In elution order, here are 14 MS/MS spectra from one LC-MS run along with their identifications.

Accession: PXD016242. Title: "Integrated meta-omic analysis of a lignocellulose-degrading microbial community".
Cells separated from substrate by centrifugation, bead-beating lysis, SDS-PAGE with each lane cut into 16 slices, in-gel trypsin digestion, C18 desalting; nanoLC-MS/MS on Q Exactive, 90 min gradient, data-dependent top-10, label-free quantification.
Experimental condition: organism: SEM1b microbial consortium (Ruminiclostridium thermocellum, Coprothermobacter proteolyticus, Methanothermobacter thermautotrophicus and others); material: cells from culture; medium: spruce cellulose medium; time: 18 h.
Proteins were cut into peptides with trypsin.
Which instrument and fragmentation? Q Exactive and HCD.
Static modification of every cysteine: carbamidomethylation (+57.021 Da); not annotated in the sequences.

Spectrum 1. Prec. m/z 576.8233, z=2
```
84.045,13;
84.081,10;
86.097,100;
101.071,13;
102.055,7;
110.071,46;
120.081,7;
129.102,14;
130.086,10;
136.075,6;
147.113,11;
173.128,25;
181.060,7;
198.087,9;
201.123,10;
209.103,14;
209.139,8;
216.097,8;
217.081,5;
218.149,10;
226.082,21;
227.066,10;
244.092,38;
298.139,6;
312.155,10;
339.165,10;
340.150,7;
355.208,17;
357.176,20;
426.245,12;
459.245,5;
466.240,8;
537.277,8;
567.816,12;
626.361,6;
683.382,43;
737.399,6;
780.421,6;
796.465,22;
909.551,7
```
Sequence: QDILGSIAHAK
Posterior probability: 0.99
Precursor error: +1.9 ppm
Explained intensity: 81%
Bonds covered: 8 of 10
Observed mass: 1151.632 Da
Order not shown by the fragments: Q1-D2, S6-I7
Assignments: 147.113 y1, 218.149 y2, 355.208 y3, 426.245 y4, 626.361 y6, 683.382 y7, 796.465 y8, 909.551 y9, 244.092 b2, 357.176 b3, 129.102 y1-18, 130.086 y1-17, 201.123 y2-17, 226.082 b2-18, 227.066 b2-17, 339.165 b3-18, 340.150 b3-17, 780.421 b8-18, 459.245 b9-18^2, 101.071 a1, 216.097 a2, 567.816 parent-18^2, 209.103 internal-AH, 84.045 imm(Q-17), 84.081 imm(K-17), 86.097 imm(L/I), 110.071 imm(H)

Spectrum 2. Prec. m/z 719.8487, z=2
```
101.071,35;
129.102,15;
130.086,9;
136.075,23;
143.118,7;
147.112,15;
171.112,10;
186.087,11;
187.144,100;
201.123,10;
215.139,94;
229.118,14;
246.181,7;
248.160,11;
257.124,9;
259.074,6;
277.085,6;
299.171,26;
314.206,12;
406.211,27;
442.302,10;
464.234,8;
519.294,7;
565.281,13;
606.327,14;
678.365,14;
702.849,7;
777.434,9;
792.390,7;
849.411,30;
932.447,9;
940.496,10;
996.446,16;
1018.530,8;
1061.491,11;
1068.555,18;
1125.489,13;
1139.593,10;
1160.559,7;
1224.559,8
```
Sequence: TLVEM(+15.99)GADSICVK
Posterior probability: 0.99
Precursor error: -1.0 ppm
Explained intensity: 65%
Bonds covered: 10 of 12
Observed mass: 1437.683 Da
Order not shown by the fragments: T1-L2, A7-D8
Assignments: 147.112 y1, 246.181 y2, 406.211 y3, 519.294 y4, 606.327 y5, 792.390 y7, 849.411 y8, 996.446 y9, 1125.489 y10, 1224.559 y11, 215.139 b2, 314.206 b3, 129.102 y1-18, 130.086 y1-17, 932.447 y9-64, 1061.491 y10-64, 1160.559 y11-64, 187.144 a2, 201.123 internal-SI, 229.118 internal-VE, 259.074 internal-EM(+15.99)-18, 277.085 internal-EM(+15.99)
Further peaks fit a co-eluting peptide: LGQAGAYVLTSETK, charge 2, m/z 719.38; its peaks: 171.112 b2, 248.160 y2, 299.171 b3, 464.234 y4, 565.281 y5, 678.365 y6, 777.434 y7, 940.496 y8, 1068.555 y10, 1139.593 y11

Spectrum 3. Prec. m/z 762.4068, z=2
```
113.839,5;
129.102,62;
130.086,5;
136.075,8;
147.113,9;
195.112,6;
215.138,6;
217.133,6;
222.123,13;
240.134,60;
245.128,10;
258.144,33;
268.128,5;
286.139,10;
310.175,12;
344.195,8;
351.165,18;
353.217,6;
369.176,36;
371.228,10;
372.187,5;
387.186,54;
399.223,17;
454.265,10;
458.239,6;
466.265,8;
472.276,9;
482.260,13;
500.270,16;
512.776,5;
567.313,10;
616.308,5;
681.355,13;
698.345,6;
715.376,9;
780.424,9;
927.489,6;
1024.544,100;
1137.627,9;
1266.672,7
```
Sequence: EKEIPFVNTGVYK
Posterior probability: 0.99
Precursor error: -2.7 ppm
Explained intensity: 84%
Bonds covered: 10 of 12
Observed mass: 1522.799 Da
Order not shown by the fragments: E1-K2, G10-V11
Assignments: 147.113 y1, 310.175 y2, 466.265 y4, 567.313 y5, 681.355 y6, 780.424 y7, 927.489 y8, 1024.544 y9, 512.776 y9^2, 1137.627 y10, 1266.672 y11, 258.144 b2, 387.186 b3, 500.270 b4, 129.102 y1-18, 130.086 y1-17, 240.134 b2-18, 369.176 b3-18, 482.260 b4-18, 472.276 a4, 217.133 internal-PF-28, 245.128 internal-PF, 344.195 internal-PFV, 353.217 internal-KEI-18, 371.228 internal-KEI, 372.187 internal-VNTG, 458.239 internal-PFVN, 616.308 internal-PFVNTG, 136.075 imm(Y)

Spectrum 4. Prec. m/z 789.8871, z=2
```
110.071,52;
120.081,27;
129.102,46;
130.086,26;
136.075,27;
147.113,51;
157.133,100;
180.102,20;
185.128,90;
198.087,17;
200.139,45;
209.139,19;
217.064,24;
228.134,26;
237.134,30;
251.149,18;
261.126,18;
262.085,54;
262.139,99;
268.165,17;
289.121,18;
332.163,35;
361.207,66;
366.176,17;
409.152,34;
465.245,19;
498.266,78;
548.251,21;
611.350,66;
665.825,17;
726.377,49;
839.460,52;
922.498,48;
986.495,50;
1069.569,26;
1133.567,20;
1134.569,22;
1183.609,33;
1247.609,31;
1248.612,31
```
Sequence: ALM(+15.99)NFM(+15.99)LDLHVDK
Posterior probability: 0.99
Precursor error: +0.9 ppm
Explained intensity: 86%
Bonds covered: 11 of 12
Observed mass: 1577.760 Da
Order not shown by the fragments: A1-L2
Assignments: 147.113 y1, 262.139 y2, 361.207 y3, 498.266 y4, 611.350 y5, 726.377 y6, 839.460 y7, 986.495 y8, 1133.567 y9, 1247.609 y10, 185.128 b2, 332.163 b3, 129.102 y1-18, 130.086 y1-17, 922.498 y8-64, 1069.569 y9-64, 1183.609 y10-64, 268.165 b3-64, 157.133 a2, 209.139 internal-HV-28, 237.134 internal-HV, 251.149 internal-LH, 261.126 internal-LM(+15.99), 262.085 internal-M(+15.99)N, 366.176 internal-DLH, 409.152 internal-M(+15.99)NF, 465.245 internal-DLHV, 110.071 imm(H), 120.081 imm(F), 1134.569 y9 iso1, 1248.612 y10 iso1

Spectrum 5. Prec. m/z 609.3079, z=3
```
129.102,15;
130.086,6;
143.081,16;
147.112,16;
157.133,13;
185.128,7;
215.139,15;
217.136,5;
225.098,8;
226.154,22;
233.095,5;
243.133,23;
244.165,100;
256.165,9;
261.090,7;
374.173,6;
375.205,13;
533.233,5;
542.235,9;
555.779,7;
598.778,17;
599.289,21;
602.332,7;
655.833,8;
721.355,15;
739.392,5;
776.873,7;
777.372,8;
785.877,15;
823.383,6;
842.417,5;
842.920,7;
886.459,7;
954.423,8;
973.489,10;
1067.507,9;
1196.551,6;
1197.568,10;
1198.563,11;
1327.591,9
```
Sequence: AAIEMLSHSFHNLMPK
Posterior probability: 0.99
Precursor error: +0.2 ppm
Explained intensity: 81%
Bonds covered: 13 of 15
Observed mass: 1824.902 Da
Order not shown by the fragments: N12-L13
Assignments: 147.112 y1, 244.165 y2, 375.205 y3, 602.332 y5, 739.392 y6, 886.459 y7, 973.489 y8, 555.779 y9^2, 599.289 y10^2, 655.833 y11^2, 721.355 y12^2, 785.877 y13^2, 842.417 y14^2, 143.081 b2, 256.165 b3, 129.102 y1-18, 130.086 y1-17, 226.154 y2-18, 776.873 y13-18^2, 157.133 internal-AI-28, 185.128 internal-AI, 215.139 internal-IE-28, 225.098 internal-SH, 233.095 internal-EM-28, 243.133 internal-IE, 261.090 internal-EM, 374.173 internal-IEM, 777.372 y13-18^2 iso1, 842.920 y14^2 iso1

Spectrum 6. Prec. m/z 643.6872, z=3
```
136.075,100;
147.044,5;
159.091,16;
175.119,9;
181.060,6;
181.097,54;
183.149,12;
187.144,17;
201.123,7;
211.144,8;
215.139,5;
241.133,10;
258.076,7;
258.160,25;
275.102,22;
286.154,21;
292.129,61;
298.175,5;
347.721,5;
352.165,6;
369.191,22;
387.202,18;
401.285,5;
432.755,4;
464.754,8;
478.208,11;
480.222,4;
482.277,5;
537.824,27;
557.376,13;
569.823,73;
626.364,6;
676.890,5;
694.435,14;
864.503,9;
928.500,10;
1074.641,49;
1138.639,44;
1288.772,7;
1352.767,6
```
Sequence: YQWVTIPLSM(+15.99)HGVIIR
Posterior probability: 0.99
Precursor error: +2.9 ppm
Explained intensity: 87%
Bonds covered: 10 of 15
Observed mass: 1928.040 Da
Order not shown by the fragments: Y1-Q2, P7-L8, S9-M10, G12-V13
Assignments: 175.119 y1, 401.285 y3, 557.376 y5, 694.435 y6, 347.721 y6^2, 928.500 y8, 464.754 y8^2, 1138.639 y10, 569.823 y10^2, 626.364 y11^2, 1352.767 y12, 676.890 y12^2, 292.129 b2, 478.208 b3, 864.503 y8-64, 432.755 y8-64^2, 1074.641 y10-64, 537.824 y10-64^2, 1288.772 y12-64, 275.102 b2-17, 183.149 internal-IP-28, 187.144 internal-TI-28, 201.123 internal-VT, 211.144 internal-IP, 215.139 internal-TI, 258.160 internal-WV-28, 286.154 internal-WV, 298.175 internal-PLS, 369.191 internal-WVT-18, 387.202 internal-WVT, 136.075 imm(Y), 159.091 imm(W)

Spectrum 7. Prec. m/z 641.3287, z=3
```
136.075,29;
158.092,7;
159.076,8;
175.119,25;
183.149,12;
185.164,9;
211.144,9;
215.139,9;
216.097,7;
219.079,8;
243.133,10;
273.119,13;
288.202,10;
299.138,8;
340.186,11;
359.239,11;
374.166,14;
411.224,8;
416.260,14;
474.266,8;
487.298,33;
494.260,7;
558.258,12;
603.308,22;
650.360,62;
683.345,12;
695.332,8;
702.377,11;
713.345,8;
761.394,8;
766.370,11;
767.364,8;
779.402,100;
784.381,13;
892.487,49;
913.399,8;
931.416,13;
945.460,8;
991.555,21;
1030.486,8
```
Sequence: TGNTPLEAM(+15.99)VIEYAQLR
Posterior probability: 0.99
Precursor error: +1.4 ppm
Explained intensity: 84%
Bonds covered: 13 of 16
Observed mass: 1920.964 Da
Order not shown by the fragments: T1-G2, P5-E7
Assignments: 175.119 y1, 288.202 y2, 416.260 y3, 487.298 y4, 650.360 y5, 779.402 y6, 892.487 y7, 991.555 y8, 159.076 b2, 273.119 b3, 374.166 b4, 713.345 b7, 784.381 b8, 931.416 b9, 1030.486 b10, 158.092 y1-17, 761.394 y6-18, 695.332 b7-18, 766.370 b8-18, 913.399 b9-18, 183.149 internal-PL-28, 211.144 internal-PL, 215.139 internal-LE-28, 216.097 internal-NT, 219.079 internal-AM(+15.99), 243.133 internal-LE, 340.186 internal-PLE, 411.224 internal-PLEA, 558.258 internal-PLEAM(+15.99), 136.075 imm(Y)

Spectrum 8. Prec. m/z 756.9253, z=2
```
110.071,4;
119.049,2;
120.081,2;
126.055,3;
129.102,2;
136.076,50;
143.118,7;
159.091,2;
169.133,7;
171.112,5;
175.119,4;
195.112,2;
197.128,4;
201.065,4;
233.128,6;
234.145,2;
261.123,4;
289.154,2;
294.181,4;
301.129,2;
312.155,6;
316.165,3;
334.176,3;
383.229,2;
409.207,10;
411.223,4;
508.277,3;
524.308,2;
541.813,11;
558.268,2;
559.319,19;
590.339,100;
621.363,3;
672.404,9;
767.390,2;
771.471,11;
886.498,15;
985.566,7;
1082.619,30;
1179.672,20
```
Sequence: GIYPPVDVLPSLSR
Posterior probability: 0.99
Precursor error: +0.8 ppm
Explained intensity: 92%
Bonds covered: 9 of 13
Observed mass: 1511.836 Da
Order not shown by the fragments: G1-I2, P10-S13
Assignments: 175.119 y1, 559.319 y5, 672.404 y6, 771.471 y7, 886.498 y8, 985.566 y9, 1082.619 y10, 541.813 y10^2, 1179.672 y11, 590.339 y11^2, 171.112 b2, 334.176 b3, 316.165 b3-18, 143.118 a2, 169.133 internal-PV-28, 195.112 internal-PP, 197.128 internal-PV, 233.128 internal-YP-28, 261.123 internal-YP, 294.181 internal-PPV, 312.155 internal-PVD, 409.207 internal-PPVD, 411.223 internal-PVDV, 508.277 internal-PPVDV, 524.308 internal-PVDVL, 621.363 internal-PPVDVL, 136.076 imm(Y)

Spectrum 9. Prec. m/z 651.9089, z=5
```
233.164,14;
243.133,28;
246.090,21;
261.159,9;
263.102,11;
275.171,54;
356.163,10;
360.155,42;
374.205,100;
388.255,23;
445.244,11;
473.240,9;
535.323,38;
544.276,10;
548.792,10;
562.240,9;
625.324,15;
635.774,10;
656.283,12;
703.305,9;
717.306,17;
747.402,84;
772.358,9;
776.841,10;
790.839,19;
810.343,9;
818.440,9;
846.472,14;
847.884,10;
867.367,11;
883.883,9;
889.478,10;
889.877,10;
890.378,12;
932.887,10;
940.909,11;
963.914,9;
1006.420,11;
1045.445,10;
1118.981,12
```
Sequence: EIMNWGSYM(+15.99)HSHGLHFYFLAAPDFIAGK
Posterior probability: 0.85
Precursor error: -0.8 ppm
Explained intensity: 71%
Bonds covered: 7 of 27
Observed mass: 3254.508 Da
Order not shown by the fragments: E1-I2, M3-L19, P22-D23, A26-K28
Assignments: 275.171 y3, 388.255 y4, 535.323 y5, 747.402 y7, 374.205 y7^2, 818.440 y8, 889.478 y9, 445.244 y9^2, 243.133 b2, 356.163 b3-18, 656.283 b5-18, 889.877 b15-18^2, 890.378 b15-17^2, 1045.445 b17-17^2, 233.164 internal-FL-28, 246.090 internal-MN, 261.159 internal-FL, 263.102 internal-DF, 360.155 internal-PDF, 473.240 internal-PDFI, 544.276 internal-PDFIA

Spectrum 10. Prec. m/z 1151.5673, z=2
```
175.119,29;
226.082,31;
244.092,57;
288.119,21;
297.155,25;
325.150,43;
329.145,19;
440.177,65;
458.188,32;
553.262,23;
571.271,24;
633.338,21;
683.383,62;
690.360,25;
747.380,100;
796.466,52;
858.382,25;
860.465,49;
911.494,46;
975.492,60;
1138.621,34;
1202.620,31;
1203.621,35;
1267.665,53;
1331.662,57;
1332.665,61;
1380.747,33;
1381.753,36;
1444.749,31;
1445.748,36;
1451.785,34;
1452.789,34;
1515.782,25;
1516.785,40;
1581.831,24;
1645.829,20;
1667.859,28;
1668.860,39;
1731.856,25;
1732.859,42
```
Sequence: ENVDLSEAIENIDIGGPTM(+15.99)IR
Posterior probability: 0.99
Precursor error: +1.8 ppm
Explained intensity: 96%
Bonds covered: 13 of 20
Observed mass: 2301.120 Da
Order not shown by the fragments: E1-N2, V3-D4, S6-E7, N11-I12, P17-I20
Assignments: 175.119 y1, 633.338 y5, 690.360 y6, 747.380 y7, 860.465 y8, 975.492 y9, 1202.620 y11, 1331.662 y12, 1444.749 y13, 1515.782 y14, 1731.856 y16, 244.092 b2, 458.188 b4, 571.271 b5, 858.382 b8, 683.383 y7-64, 796.466 y8-64, 911.494 y9-64, 1138.621 y11-64, 1267.665 y12-64, 1380.747 y13-64, 1451.785 y14-64, 1667.859 y16-64, 226.082 b2-18, 325.150 b3-18, 440.177 b4-18, 553.262 b5-18, 288.119 internal-SEA, 329.145 internal-NVD, 1203.621 y11 iso1, 1332.665 y12 iso1, 1381.753 y13-64 iso1, 1445.748 y13 iso1, 1452.789 y14-64 iso1, 1516.785 y14 iso1, 1668.860 y16-64 iso1, 1732.859 y16 iso1

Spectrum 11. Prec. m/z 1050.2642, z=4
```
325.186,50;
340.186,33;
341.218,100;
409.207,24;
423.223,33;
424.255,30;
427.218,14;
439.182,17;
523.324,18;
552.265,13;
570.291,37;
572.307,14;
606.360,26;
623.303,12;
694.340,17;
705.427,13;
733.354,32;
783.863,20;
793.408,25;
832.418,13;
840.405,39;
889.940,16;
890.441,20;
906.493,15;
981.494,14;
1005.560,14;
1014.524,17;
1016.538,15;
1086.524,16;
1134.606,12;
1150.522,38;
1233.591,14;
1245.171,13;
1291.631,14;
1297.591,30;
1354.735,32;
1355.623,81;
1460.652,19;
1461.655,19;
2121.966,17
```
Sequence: AM(+15.99)EGTVLAHTDGGVPNLVVTVPELSAYYFGNM(+15.99)VYFFEK
Posterior probability: 0.90
Precursor error: +3.9 ppm
Explained intensity: 59%
Bonds covered: 11 of 37
Observed mass: 4197.028 Da
Order not shown by the fragments: A1-V14, P15-N16, V19-Y27, G30-M32, F36-K38
Assignments: 423.223 y3, 570.291 y4, 733.354 y5, 832.418 y6, 1150.522 y9, 1297.591 y10, 1460.652 y11, 1355.623 b14, 783.863 b16^2, 840.405 b17^2, 889.940 b18^2, 1086.524 y9-64, 1233.591 y10-64, 1291.631 b14-64, 325.186 internal-PNL, 340.186 internal-PEL, 424.255 internal-VPNL, 427.218 internal-TVPE, 523.324 internal-PNLVV, 890.441 b18^2 iso1, 1461.655 y11 iso1

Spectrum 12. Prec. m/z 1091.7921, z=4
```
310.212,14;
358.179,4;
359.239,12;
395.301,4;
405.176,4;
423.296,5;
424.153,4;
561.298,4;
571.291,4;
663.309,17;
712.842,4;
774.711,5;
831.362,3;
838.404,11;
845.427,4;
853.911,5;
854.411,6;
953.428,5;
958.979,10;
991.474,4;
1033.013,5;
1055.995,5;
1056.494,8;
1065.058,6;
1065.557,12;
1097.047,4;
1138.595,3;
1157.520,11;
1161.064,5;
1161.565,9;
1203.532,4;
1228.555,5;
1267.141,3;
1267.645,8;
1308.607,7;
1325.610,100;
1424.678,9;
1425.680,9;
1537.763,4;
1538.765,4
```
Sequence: VLPIPLM(+15.99)NVINGGVHADSGLDFQEFM(+15.99)IVPAGFDNYSDALR
Posterior probability: 0.90
Precursor error: +2.3 ppm
Explained intensity: 76%
Bonds covered: 14 of 39
Observed mass: 4363.139 Da
Order not shown by the fragments: V1-P3, P5-D21, Q23-E24, F25-M26, G31-F32, N34-Y35, S36-D37, A38-R40
Assignments: 359.239 y3, 561.298 y5, 838.404 y7, 953.428 y8, 1157.520 y10, 1228.555 y11, 1325.610 y12, 663.309 y12^2, 1424.678 y13, 712.842 y13^2, 1537.763 y14, 310.212 b3, 423.296 b4, 1065.058 b21^2, 1138.595 b22^2, 1267.141 b24^2, 395.301 a4, 358.179 internal-PLM(+15.99), 405.176 internal-FQE, 424.153 internal-EFM(+15.99), 571.291 internal-PLM(+15.99)NV, 1065.557 b21^2 iso1, 1267.645 b24^2 iso1, 1425.680 y13 iso1, 1538.765 y14 iso1

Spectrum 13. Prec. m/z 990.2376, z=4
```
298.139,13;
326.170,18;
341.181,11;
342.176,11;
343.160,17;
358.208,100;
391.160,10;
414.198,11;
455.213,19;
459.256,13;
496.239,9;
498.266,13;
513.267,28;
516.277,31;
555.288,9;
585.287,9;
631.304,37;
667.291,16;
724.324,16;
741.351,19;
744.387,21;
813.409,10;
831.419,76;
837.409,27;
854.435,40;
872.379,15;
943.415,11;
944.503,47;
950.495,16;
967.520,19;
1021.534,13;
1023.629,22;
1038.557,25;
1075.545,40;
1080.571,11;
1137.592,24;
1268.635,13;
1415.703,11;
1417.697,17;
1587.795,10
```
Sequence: AVENVNNIIAPEVEGM(+15.99)NVFDQAAVDNLMISLDGTPNK
Posterior probability: 0.90
Precursor error: +1.9 ppm
Explained intensity: 84%
Bonds covered: 16 of 36
Observed mass: 3956.921 Da
Order not shown by the fragments: A1-N4, P11-A22, A23-V24, D25-L27, P35-K37
Assignments: 358.208 y3, 459.256 y4, 516.277 y5, 631.304 y6, 744.387 y7, 831.419 y8, 944.503 y9, 1075.545 y10, 1417.697 y13, 1587.795 y15, 414.198 b4, 513.267 b5, 741.351 b7, 854.435 b8, 967.520 b9, 1038.557 b10, 341.181 y3-17, 498.266 y5-18, 813.409 y8-18, 496.239 b5-17, 724.324 b7-17, 837.409 b8-17, 950.495 b9-17, 1021.534 b10-17, 298.139 internal-APE, 326.170 internal-PEV, 342.176 internal-NNI, 343.160 internal-VEN, 391.160 internal-FDQ, 455.213 internal-PEVE

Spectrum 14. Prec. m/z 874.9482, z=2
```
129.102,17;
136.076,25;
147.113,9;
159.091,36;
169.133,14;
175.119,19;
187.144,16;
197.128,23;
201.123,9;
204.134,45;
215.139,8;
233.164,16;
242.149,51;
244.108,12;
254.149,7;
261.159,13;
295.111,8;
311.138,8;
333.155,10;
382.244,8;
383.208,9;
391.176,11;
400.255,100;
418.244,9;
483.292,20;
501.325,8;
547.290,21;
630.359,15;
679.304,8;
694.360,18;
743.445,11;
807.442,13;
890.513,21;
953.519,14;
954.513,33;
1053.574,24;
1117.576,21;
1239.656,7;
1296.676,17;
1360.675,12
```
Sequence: GALFGWYFLFM(+15.99)PVGK
Posterior probability: 0.99
Precursor error: +1.3 ppm
Explained intensity: 85%
Bonds covered: 10 of 14
Observed mass: 1747.882 Da
Order not shown by the fragments: G1-L3, G5-W6, P12-V13
Assignments: 147.113 y1, 204.134 y2, 400.255 y4, 547.290 y5, 694.360 y6, 807.442 y7, 954.513 y8, 1117.576 y9, 1360.675 y11, 242.149 b3, 129.102 y1-18, 382.244 y4-18, 483.292 y5-64, 630.359 y6-64, 743.445 y7-64, 890.513 y8-64, 1053.574 y9-64, 1239.656 y10-64, 1296.676 y11-64, 169.133 internal-PV-28, 197.128 internal-PV, 233.164 internal-LF-28, 244.108 internal-GW, 254.149 internal-PVG, 261.159 internal-LF, 295.111 internal-FM(+15.99), 311.138 internal-YF, 391.176 internal-FGW, 136.076 imm(Y), 159.091 imm(W)